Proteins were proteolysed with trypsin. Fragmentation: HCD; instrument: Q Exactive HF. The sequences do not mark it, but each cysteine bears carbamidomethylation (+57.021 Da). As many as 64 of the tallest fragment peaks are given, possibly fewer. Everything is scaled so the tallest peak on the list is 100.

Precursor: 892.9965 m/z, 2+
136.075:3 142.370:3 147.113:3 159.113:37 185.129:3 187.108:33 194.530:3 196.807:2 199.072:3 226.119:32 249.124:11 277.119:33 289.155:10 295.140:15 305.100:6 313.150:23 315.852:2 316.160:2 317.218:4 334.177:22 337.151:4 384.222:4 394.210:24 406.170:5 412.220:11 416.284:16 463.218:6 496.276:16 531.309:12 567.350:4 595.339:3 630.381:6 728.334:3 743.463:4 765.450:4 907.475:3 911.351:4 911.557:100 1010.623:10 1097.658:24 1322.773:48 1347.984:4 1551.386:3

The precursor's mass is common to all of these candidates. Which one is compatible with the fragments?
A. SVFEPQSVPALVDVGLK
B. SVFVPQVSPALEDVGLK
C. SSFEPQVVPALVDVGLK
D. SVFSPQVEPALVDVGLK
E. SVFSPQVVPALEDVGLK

SVFEPQSVPALVDVGLK, listed as A. For the b and y ions, the match counts are 13 for A, 6 for B, 8 for C, 9 for D and 6 for E.

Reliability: near certain, 99%
Peaks accounted for:
147.113  y1
159.113  a2
185.129  internal-AL
187.108  b2
226.119  internal-PQ
249.124  internal-FE-CO
277.119  internal-FE
295.140  internal-PQS-H2O
313.150  internal-PQS
316.160  b3-H2O
317.218  y3
334.177  b3
412.220  internal-PQSV
416.284  y4
463.218  b4
496.276  internal-PALVD
531.309  y5
630.381  y6
743.463  y7
911.557  y9
1010.623  y10
1097.658  y11
1322.773  y13